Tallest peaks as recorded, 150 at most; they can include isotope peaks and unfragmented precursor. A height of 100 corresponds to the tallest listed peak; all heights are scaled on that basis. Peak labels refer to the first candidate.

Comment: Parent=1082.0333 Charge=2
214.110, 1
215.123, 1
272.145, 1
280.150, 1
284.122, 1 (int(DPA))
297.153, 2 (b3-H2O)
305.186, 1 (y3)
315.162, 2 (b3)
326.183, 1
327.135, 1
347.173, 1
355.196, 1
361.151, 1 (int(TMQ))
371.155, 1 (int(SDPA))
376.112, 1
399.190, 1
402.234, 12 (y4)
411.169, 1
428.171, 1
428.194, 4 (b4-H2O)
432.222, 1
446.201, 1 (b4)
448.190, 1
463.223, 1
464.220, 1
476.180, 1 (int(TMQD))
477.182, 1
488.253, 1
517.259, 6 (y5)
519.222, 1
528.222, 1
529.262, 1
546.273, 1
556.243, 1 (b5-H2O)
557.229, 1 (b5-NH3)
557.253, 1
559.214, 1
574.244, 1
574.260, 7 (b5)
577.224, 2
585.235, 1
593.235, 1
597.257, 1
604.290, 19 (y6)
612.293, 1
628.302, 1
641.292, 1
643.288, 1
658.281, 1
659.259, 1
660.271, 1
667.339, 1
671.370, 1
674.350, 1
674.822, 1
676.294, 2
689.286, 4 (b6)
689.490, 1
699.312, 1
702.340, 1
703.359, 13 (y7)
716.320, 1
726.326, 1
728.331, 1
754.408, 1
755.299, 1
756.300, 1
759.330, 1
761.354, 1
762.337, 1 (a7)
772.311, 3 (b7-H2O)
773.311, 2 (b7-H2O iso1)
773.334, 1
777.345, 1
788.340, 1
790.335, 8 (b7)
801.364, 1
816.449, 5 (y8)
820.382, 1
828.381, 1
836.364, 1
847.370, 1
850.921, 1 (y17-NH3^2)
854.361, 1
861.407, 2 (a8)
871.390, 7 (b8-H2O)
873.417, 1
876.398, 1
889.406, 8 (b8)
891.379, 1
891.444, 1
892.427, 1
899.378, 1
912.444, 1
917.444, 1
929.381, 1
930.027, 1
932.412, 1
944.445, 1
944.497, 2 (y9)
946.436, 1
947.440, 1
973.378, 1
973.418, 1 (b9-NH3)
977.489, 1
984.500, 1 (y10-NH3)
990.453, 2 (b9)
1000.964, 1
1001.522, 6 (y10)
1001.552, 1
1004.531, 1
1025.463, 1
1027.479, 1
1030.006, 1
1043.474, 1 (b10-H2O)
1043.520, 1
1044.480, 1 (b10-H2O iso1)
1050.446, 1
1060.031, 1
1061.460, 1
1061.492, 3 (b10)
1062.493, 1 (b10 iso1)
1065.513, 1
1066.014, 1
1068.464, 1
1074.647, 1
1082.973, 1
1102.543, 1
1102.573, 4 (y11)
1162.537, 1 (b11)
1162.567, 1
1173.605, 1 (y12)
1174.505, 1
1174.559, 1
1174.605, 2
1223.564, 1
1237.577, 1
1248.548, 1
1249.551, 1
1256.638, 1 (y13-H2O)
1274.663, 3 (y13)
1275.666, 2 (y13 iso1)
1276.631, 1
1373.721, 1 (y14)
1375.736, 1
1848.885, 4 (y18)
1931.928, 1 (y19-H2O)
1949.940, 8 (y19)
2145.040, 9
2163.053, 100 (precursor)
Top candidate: NVTMQDTVTATGQIVSDPASK
Match probability: 0.99
Elemental formula: C89H151N25O35S
Precursor mass error: -0.2 ppm
Intensity explained: 78%
Bond coverage: 17 of 20
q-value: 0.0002
Observed mass: 2162.052 Da
Specificity: one end was not made by the enzyme
Residues whose order the peaks leave open: N1-V2, A19-K21

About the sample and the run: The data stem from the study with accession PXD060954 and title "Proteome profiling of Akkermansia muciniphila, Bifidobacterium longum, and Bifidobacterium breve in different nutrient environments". Species: Akkermansia muciniphila ATCC BAA-835. Recorded for this sample: strain: ATCC BAA-835; treatment: monoculture; medium: BHI base medium; material: cell pellet; time: 24 h. The proteins had been digested by trypsin. Which instrument? timsTOF Pro.